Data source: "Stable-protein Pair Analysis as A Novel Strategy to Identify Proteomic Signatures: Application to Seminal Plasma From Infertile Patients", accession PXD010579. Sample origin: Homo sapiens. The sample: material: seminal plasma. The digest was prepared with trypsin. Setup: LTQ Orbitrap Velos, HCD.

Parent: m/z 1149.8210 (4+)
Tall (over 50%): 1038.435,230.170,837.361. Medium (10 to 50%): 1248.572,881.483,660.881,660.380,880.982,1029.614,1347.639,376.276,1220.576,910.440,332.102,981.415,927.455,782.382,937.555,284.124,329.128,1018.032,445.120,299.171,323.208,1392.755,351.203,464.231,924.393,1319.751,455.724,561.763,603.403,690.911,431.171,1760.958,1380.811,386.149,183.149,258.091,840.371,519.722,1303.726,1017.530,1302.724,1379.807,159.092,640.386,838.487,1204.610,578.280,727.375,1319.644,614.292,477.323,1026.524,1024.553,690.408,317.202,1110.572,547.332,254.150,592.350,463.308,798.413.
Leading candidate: [+229.1629]-STC[+57.0215]SGDSGGPLVC[+57.0215]NGVLQGITSWGSEPC[+57.0215]ALPERPSLYTK[+229.1629]
Conf.: 90%
Modifications: a TMT 6/10/11-plex tag on the N-terminus, carbamidomethylation on C3, carbamidomethylation on C13, carbamidomethylation on C28 and a TMT 6/10/11-plex tag on K39 | Chemical formula: C191[13C]8H317N51[15N]2O65S3 | Calculated monoisotopic mass: 4595.2500 Da | Explained intensity: 64% | Protein: Prostate-specific antigen (KLK3, P07288) | Position in protein: 207-245 | Organism: Homo sapiens | Stretches of unproven order: T2-C3, S4-D6, P10-L11, C13-I20, T21-S22, G24-E26, P27-L30, P31-E32, P34-L36
Fragment assignments: y1 +K[+229.1629] (376.28), y2 +T (477.32), y3 +Y (640.39), y6 +PSL (937.56), y7 2+ +R (547.33), y9 +PE (1319.75), y9 2+ (660.38), y13 (1760.96), y13 2+ (880.98), y16 2+ +GSE (1017.53), y17 2+ +W (1110.57), y19 2+ +TS (1204.61), b1 +[+229.1629]-S (317.20), b3 +TC[+57.0215] (578.28), b6 +SGD (837.36), b7 +S (924.39), b8 +G (981.42), b9 +G (1038.44), b11 +PL (1248.57), b12 +V (1347.64), y9-NH3 (1302.72), a11 (1220.58), a12 (1319.64), internal PC[+57.0215] (258.09), internal LQG (299.17), internal PC[+57.0215]A (329.13), internal C[+57.0215]NG (332.10), internal VC[+57.0215]NG (431.17), imm. W (159.09), intact tag (230.17), y9 2+ iso1 (660.88), y13 2+ iso1 (881.48), y16 2+ iso1 (1018.03), y9-NH3 iso1 (1303.73)